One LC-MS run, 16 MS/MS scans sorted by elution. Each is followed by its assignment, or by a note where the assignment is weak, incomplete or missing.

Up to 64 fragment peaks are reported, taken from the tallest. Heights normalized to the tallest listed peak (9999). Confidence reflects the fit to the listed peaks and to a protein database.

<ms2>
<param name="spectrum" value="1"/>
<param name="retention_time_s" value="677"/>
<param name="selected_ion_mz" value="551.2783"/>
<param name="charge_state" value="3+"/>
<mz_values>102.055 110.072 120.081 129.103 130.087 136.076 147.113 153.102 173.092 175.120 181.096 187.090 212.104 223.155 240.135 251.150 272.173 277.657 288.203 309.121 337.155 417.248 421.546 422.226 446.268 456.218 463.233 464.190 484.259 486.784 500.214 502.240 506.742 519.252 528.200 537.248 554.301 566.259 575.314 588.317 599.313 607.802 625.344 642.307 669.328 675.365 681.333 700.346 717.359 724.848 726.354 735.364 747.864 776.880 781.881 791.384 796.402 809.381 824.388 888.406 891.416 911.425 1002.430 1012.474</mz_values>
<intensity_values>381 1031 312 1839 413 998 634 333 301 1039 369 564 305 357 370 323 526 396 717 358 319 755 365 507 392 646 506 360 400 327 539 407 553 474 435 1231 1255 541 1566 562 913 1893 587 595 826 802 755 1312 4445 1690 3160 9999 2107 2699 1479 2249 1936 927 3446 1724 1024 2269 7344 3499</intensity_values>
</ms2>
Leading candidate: TPGMYVYVTKEFSK selected as M+2 - 0.15; alternatively TVLEQTRSWMESGK - 0.05
More than one sequence is compatible with the scan.
Peak annotations for the first candidate: 147.113 y1 +K; 726.354 y12++; 911.425 b8; 1012.474 b9 +T; 129.103 y1-H2O; 130.087 y1-NH3; 717.359 y12-H2O++; 181.096 b2-H2O; 700.346 b12-NH3++; 102.055 E immonium; 120.081 F immonium; 136.076 Y immonium

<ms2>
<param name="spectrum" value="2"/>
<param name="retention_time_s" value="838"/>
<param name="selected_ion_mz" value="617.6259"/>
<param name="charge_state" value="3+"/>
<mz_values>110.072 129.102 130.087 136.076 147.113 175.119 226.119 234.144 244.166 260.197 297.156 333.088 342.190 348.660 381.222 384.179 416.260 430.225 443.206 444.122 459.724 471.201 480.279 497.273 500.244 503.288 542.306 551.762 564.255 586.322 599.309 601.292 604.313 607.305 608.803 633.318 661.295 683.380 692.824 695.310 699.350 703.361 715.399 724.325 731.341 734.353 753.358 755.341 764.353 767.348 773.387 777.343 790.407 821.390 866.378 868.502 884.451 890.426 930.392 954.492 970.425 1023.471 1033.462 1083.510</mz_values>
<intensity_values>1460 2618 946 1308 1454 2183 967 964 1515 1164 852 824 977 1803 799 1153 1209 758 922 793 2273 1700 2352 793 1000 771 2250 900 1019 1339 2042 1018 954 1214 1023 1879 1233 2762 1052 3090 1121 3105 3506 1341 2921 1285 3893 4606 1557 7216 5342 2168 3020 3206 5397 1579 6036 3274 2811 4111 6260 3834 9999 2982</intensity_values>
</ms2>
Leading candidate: VM(+15.99)SHPQALSQC(+57.02)DGYLK selected as M+1 - 0.95
Explained intensity: 31%
Backbone bonds with an ion: 8 of 15
Peak annotations: 147.113 y1 +K; 260.197 y2 +L; 480.279 y4 +GY; 755.341 y6 +C(+57.02)D; 970.425 y8 +SQ; 1083.510 y9 +L; 471.201 b4; 348.660 b6++ +PQ; 767.348 b7 +A; 384.179 b7++; 129.102 y1-H2O; 130.087 y1-NH3; 866.378 y7-NH3; 443.206 a4; 297.156 internal PQA; 333.088 internal C(+57.02)DG; 497.273 internal PQALS; 110.072 H immonium; 136.076 Y immonium

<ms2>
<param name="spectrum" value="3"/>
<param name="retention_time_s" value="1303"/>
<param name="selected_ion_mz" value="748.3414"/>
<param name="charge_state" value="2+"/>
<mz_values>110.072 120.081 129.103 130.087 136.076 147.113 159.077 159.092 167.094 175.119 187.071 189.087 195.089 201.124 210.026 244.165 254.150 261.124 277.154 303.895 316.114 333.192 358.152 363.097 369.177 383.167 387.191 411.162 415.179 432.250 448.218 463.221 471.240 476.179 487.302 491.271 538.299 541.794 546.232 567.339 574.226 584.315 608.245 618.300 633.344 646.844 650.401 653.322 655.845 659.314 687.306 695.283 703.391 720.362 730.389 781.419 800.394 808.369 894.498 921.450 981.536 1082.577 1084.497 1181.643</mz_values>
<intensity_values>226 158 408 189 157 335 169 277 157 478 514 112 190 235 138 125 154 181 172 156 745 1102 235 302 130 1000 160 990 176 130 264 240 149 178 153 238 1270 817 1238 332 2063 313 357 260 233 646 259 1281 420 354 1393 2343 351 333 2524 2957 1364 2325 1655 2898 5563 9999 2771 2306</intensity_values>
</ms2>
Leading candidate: SEGHYIISC(+57.02)DWK selected as M+1 - 0.99
Explained intensity: 34%
Backbone bonds with an ion: 8 of 11
Peak annotations: 147.113 y1 +K; 333.192 y2 +W; 448.218 y3 +D; 608.245 y4 +C(+57.02); 695.283 y5 +S; 808.369 y6 +I; 921.450 y7 +I; 411.162 b4; 574.226 b5 +Y; 687.306 b6 +I; 800.394 b7 +I; 129.103 y1-H2O; 130.087 y1-NH3; 189.087 a2; 383.167 a4; 546.232 a5; 659.314 a6; 358.152 internal GHY; 363.097 internal SC(+57.02)D; 476.179 internal ISC(+57.02)D; 110.072 H immonium; 136.076 Y immonium; 159.092 W immonium

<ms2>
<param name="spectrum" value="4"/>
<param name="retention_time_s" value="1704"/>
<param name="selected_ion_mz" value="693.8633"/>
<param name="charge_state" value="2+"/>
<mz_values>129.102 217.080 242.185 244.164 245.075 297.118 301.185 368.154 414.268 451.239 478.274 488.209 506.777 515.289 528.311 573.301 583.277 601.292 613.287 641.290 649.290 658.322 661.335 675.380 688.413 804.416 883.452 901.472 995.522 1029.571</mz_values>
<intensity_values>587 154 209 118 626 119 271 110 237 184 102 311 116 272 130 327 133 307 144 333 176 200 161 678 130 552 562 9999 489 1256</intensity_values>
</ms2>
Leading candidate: DELKPEFNLGPK - 0.99
Mass error: -5.1 ppm
Explained intensity: 84%
Backbone bonds with an ion: 9 of 11
Specificity: one end was not made by the enzyme
Peak annotations: 244.164 y2 +PK; 301.185 y3 +G; 414.268 y4 +L; 528.311 y5 +N; 675.380 y6 +F; 804.416 y7 +E; 901.472 y8 +P; 451.239 y8++; 1029.571 y9 +K; 515.289 y9++; 245.075 b2 +DE; 129.102 y1-H2O; 506.777 y9-NH3++; 217.080 a2; 242.185 internal LK; 488.209 internal PEFN; 601.292 internal PEFNL

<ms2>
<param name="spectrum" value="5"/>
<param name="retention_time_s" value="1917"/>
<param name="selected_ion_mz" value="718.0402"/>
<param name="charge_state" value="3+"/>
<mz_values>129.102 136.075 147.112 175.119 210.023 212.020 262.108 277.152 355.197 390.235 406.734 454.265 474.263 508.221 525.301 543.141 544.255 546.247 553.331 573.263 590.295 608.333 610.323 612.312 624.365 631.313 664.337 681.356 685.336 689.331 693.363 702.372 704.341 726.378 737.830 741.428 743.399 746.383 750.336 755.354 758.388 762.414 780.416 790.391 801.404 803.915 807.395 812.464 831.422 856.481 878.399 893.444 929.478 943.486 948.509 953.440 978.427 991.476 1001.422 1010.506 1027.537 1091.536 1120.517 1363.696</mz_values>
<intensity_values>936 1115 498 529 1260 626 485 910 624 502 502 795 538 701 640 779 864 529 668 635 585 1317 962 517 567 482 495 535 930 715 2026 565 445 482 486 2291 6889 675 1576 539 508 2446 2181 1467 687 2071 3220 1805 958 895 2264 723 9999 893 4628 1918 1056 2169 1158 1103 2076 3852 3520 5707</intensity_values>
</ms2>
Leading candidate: VPASVVASSYVGNINM(+15.99)NSVVK selected as M+1 - 0.90
Explained intensity: 27%
Backbone bonds with an ion: 8 of 20
Peak annotations: 147.112 y1 +K; 693.363 y6; 807.395 y7 +N; 1091.536 y10 +GNI; 355.197 b4; 454.265 b5 +V; 553.331 b6 +V; 624.365 b7 +A; 129.102 y1-H2O; 743.399 y7-CH4SO; 856.481 y8-CH4SO; 755.354 y14-H2O++; 780.416 b9-H2O; 943.486 b10-H2O; 136.075 Y immonium

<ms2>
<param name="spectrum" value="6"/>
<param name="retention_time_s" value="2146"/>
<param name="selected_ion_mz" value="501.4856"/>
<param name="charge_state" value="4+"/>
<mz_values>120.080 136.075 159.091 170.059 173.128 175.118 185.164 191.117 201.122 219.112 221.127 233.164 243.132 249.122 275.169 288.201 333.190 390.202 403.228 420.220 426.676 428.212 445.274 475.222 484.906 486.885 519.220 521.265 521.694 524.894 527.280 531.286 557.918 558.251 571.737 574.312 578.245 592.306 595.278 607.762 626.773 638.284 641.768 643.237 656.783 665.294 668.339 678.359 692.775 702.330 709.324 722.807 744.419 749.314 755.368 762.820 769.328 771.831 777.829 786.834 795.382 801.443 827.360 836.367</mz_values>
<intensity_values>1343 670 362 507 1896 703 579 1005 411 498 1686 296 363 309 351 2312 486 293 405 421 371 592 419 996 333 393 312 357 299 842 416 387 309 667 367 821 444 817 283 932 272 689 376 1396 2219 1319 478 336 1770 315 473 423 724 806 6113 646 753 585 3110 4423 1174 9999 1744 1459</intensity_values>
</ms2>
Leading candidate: AFIVGADNVGSQQFQDIR and a calcium ion in place of two protons (+37.947 Da), position not fixed by the fragments - 0.90
Peak annotations: 175.118 y1 +R; 288.201 y2 +I; 403.228 y3 +D; 531.286 y4 +Q; 678.359 y5 +F; 722.807 y12++; 786.834 y14++ +GA; 836.367 y15++ +V; 219.112 b2 +AF; 749.314 y13-H2O++; 777.829 y14-H2O++; 827.360 y15-H2O++; 191.117 a2; 519.220 internal QFQD; 120.080 F immonium

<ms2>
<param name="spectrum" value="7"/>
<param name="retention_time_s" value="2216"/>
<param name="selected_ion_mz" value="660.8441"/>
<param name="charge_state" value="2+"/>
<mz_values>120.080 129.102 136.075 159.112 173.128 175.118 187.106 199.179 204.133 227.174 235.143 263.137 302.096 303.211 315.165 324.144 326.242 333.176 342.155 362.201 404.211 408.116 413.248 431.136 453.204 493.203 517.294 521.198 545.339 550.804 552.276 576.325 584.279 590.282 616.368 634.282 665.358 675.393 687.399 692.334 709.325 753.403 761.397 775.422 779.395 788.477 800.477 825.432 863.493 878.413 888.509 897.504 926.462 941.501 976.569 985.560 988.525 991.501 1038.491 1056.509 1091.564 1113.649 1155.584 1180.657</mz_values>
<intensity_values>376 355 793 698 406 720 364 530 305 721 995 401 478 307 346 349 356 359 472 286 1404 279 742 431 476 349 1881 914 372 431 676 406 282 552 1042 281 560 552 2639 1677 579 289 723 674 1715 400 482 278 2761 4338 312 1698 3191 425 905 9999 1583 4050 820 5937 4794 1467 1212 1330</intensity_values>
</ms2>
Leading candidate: IQGAC(+47.98)LAVIAEGK - 0.85
Mass error: -1.4 ppm
Explained intensity: 14%
Backbone bonds with an ion: 7 of 12
Peak annotations: 204.133 y2 +GK; 333.176 y3 +E; 404.211 y4 +A; 517.294 y5 +I; 616.368 y6 +V; 687.399 y7 +A; 800.477 y8 +L; 521.198 b5; 634.282 b6 +L; 129.102 y1-H2O; 187.106 y2-NH3; 315.165 y3-H2O; 493.203 a5

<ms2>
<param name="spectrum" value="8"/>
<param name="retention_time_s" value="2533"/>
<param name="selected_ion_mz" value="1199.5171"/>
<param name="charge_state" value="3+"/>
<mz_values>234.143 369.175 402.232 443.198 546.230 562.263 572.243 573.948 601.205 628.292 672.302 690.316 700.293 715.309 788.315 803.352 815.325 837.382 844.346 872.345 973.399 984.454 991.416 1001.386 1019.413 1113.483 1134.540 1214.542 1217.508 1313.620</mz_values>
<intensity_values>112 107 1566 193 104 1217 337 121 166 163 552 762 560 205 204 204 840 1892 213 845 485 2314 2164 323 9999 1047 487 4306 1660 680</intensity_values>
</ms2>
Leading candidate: HAAYEGADGFPTSTTSASADTDEVTEFFQC(+57.02)PASK selected as M+1 - 0.90
Explained intensity: 93%
Backbone bonds with an ion: 16 of 33
Peak annotations: 234.143 y2 +SK; 402.232 y4 +PA; 562.263 y5 +C(+57.02); 690.316 y6 +Q; 837.382 y7 +F; 984.454 y8 +F; 1113.483 y9 +E; 1214.542 y10 +T; 1313.620 y11 +V; 443.198 b4; 572.243 b5 +E; 700.293 b7 +GA; 815.325 b8 +D; 872.345 b9 +G; 1019.413 b10 +F; 1217.508 b12 +PT; 672.302 y6-H2O; 1001.386 b10-H2O; 844.346 a9; 991.416 a10

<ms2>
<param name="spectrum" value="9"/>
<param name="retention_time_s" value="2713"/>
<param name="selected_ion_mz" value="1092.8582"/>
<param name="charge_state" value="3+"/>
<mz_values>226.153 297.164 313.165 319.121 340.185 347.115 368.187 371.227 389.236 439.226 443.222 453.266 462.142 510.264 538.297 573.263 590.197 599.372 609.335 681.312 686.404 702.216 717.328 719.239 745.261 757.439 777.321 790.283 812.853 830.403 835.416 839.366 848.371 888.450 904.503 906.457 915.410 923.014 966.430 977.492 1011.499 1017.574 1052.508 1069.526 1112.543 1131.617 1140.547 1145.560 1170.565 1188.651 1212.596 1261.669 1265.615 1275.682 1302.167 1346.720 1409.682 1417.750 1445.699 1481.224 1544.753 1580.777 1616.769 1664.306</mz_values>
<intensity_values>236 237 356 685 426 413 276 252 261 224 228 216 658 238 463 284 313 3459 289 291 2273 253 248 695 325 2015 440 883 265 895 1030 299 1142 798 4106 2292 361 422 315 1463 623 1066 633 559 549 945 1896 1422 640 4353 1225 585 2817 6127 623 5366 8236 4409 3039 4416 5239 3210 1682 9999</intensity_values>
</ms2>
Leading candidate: C(+57.02)WDQEAPKPNTPEAAYAASGNLFASPIELK selected as M+1 - 0.99
Explained intensity: 39%
Backbone bonds with an ion: 16 of 29
Peak annotations: 389.236 y3 +ELK; 599.372 y5 +PI; 686.404 y6 +S; 757.439 y7 +A; 904.503 y8 +F; 1188.651 y11 +GNL; 1275.682 y12 +S; 1346.720 y13 +A; 1417.750 y14 +A; 347.115 b2 +C(+57.02)W; 462.142 b3 +D; 590.197 b4 +Q; 719.239 b5 +E; 790.283 b6 +A; 812.853 b14++; 848.371 b15++ +A; 371.227 y3-H2O; 702.216 b5-NH3; 839.366 b15-H2O++; 319.121 a2; 340.185 internal PIE; 453.266 internal PIEL; 538.297 internal PKPNT

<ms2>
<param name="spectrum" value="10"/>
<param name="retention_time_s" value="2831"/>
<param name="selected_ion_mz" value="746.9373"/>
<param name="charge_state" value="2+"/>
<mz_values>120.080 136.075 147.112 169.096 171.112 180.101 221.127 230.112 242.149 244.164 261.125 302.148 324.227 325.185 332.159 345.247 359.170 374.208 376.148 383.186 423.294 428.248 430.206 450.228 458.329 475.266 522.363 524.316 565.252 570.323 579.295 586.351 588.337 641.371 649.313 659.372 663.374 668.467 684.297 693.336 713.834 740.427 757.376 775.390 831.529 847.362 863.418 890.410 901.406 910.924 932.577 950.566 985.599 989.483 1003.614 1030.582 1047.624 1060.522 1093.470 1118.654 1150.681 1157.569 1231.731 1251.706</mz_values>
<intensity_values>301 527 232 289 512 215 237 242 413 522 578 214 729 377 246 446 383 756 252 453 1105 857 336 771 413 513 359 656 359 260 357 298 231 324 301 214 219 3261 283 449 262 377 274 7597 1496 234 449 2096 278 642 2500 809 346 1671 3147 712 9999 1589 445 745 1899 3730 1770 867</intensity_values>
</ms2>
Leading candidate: LM(+15.99)LAPPQILNPLR selected as M+1 - 0.40
Peak annotations: 950.566 y8; 1047.624 y9 +P; 524.316 y9++; 1118.654 y10 +A; 1231.731 y11 +L; 261.125 b2 +LM(+15.99); 374.208 b3 +L; 1030.582 y9-NH3; 325.185 internal LNP; 332.159 internal M(+15.99)LA; 663.374 internal PPQILN

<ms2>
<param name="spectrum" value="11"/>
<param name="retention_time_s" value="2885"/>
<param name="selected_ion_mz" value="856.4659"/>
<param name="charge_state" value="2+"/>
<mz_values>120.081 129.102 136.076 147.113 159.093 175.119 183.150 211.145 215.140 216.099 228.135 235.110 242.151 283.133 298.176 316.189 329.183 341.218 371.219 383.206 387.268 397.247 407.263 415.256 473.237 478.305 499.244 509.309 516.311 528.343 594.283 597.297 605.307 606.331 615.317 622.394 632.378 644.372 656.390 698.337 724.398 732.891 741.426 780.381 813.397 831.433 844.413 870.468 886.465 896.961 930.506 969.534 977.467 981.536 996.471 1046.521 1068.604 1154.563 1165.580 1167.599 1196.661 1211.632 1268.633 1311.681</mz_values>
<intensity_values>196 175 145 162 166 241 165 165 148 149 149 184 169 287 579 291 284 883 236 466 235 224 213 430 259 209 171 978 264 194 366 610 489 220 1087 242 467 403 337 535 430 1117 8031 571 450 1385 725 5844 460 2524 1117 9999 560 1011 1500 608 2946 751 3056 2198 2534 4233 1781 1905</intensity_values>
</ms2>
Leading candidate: QSLLTWTEELPAPPK selected as M+2 - 0.65
Peak annotations: 147.113 y1 +K; 341.218 y3 +PP; 509.309 y5 +PA; 622.394 y6 +L; 981.536 y9 +TEE; 1167.599 y10 +W; 1268.633 y11 +T; 216.099 b2 +QS; 329.183 b3 +L; 129.102 y1-H2O; 159.093 W immonium

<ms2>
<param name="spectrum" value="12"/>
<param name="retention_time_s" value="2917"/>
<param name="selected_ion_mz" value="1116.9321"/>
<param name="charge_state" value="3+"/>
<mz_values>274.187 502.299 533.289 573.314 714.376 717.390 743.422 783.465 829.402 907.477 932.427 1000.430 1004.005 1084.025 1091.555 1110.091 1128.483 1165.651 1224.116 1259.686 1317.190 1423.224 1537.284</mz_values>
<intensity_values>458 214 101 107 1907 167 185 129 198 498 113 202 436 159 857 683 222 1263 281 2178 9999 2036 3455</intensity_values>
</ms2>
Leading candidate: VISLVDRPVADSVIRPC(+57.02)LVELADDPDIDVR selected as M+2 - 0.60
Peak annotations: 274.187 y2 +VR; 502.299 y4 +ID; 714.376 y6 +PD; 829.402 y7 +D; 1091.555 y19++; 783.465 b7; 1165.651 b11; 1110.091 b20++; 1259.686 b23++ +LAD; 1317.190 b24++ +D; 1423.224 b26++ +PD; 1537.284 b28++ +ID

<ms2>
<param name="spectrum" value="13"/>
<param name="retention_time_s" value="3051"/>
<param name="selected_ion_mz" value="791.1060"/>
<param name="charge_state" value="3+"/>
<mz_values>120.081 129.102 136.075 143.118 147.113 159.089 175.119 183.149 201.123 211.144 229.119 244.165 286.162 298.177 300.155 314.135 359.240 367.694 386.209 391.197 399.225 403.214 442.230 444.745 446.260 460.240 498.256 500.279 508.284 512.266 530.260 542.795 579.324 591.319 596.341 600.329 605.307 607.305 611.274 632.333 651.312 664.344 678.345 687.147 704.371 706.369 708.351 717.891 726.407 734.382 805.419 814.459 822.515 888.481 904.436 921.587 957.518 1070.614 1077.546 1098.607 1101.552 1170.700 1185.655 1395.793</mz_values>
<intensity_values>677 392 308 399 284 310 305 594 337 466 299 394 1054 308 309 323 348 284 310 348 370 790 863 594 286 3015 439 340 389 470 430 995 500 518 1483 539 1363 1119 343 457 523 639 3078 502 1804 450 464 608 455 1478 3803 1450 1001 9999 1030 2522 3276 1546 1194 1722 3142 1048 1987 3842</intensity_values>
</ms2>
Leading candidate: GIPESALVHAPLSPLPIAFPTDK selected as M+1 - 0.90
Explained intensity: 45%
Backbone bonds with an ion: 7 of 22
Peak annotations: 147.113 y1 +K; 460.240 y4 +PTD; 607.305 y5 +F; 678.345 y6 +A; 888.481 y8 +PI; 444.745 y8++; 1395.793 y13; 1185.655 b12; 129.102 y1-H2O; 442.230 y4-H2O; 957.518 b10-H2O; 143.118 a2; 183.149 internal IP-CO; 201.123 internal LS; 211.144 internal IP; 298.177 internal PLS; 314.135 internal PES; 498.256 internal PESAL; 120.081 F immonium

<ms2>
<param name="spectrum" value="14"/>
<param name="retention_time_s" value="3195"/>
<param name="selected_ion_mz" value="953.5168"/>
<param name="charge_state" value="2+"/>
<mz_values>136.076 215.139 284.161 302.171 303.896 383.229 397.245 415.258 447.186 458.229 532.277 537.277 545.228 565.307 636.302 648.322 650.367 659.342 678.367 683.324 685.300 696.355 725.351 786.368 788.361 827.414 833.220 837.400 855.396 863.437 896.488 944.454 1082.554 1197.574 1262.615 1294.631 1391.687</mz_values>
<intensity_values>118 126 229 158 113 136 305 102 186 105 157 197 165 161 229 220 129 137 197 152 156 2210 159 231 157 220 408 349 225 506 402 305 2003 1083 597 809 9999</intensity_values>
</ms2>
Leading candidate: TISLVPPDGEFALINYR selected as M+1 - 0.99
Explained intensity: 77%
Backbone bonds with an ion: 9 of 16
Peak annotations: 565.307 y4; 896.488 y7 +FAL; 1082.554 y9 +GE; 1197.574 y10 +D; 1294.631 y11 +P; 1391.687 y12 +P; 696.355 y12++; 215.139 b2 +TI; 302.171 b3 +S; 415.258 b4 +L; 284.161 b3-H2O; 397.245 b4-H2O; 136.076 Y immonium

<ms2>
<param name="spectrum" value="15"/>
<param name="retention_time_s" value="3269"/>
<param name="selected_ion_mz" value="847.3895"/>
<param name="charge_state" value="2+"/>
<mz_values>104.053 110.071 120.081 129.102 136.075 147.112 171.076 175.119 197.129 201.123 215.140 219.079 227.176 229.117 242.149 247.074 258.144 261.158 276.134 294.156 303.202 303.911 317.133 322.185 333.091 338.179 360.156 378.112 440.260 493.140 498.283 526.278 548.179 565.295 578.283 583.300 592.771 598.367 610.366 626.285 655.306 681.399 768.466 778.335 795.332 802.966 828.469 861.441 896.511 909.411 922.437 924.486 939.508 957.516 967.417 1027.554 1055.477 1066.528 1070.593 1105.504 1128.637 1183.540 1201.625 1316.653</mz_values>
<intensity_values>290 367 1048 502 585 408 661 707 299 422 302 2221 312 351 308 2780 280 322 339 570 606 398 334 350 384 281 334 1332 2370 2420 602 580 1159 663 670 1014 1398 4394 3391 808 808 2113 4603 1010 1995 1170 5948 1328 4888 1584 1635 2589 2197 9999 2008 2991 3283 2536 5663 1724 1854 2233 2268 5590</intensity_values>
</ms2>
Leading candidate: DMMDMLEFAGLHGVK - 0.99
Mass error: -1.7 ppm
Explained intensity: 49%
Backbone bonds with an ion: 11 of 14
Peak annotations: 147.112 y1 +K; 303.202 y3 +GV; 440.260 y4 +H; 610.366 y6 +GL; 681.399 y7 +A; 828.469 y8 +F; 957.516 y9 +E; 1070.593 y10 +L; 1201.625 y11 +M; 1316.653 y12 +D; 247.074 b2 +DM; 378.112 b3 +M; 493.140 b4 +D; 129.102 y1-H2O; 939.508 y9-H2O; 219.079 a2; 242.149 internal AGL; 276.134 internal FAG; 294.156 internal HGV; 360.156 internal DML; 104.053 M immonium; 110.071 H immonium; 120.081 F immonium

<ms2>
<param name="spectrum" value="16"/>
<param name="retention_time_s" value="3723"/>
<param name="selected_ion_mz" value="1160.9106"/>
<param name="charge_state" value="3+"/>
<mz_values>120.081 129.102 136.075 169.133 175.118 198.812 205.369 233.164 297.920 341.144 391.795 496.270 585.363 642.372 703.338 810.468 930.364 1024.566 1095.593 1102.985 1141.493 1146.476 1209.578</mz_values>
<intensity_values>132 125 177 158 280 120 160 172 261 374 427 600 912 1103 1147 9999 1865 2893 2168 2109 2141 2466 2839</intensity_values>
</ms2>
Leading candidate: EKYDFWETQPVVQFTEELNADVPAGPIEVK selected as M+2 - 0.50
Peak annotations: 585.363 y5; 642.372 y6 +G; 810.468 y8 +PA; 1024.566 y10 +DV; 1095.593 y11 +A; 129.102 y1-H2O; 703.338 b11-H2O++; 120.081 F immonium; 136.075 Y immonium

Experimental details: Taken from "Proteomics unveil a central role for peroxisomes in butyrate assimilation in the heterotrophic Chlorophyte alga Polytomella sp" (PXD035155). This sample is of Polytomella sp. SAG 198.80 origin. The study asks which metabolic pathways let the non-photosynthetic green alga Polytomella sp. assimilate butyrate, a volatile fatty acid found in dark fermentation effluents. Cells were grown on acetate or butyrate at 1 gC/L, sampled in exponential phase and compared by label-free quantitative proteomics, with three biological replicates per carbon source. Experimental condition: strain: SAG 198.80; material: cells; medium: HAP medium with acetate (1 gC/L); time: exponential growth phase. Peptides were generated by digestion with trypsin. The measurements were made on Q Exactive HF.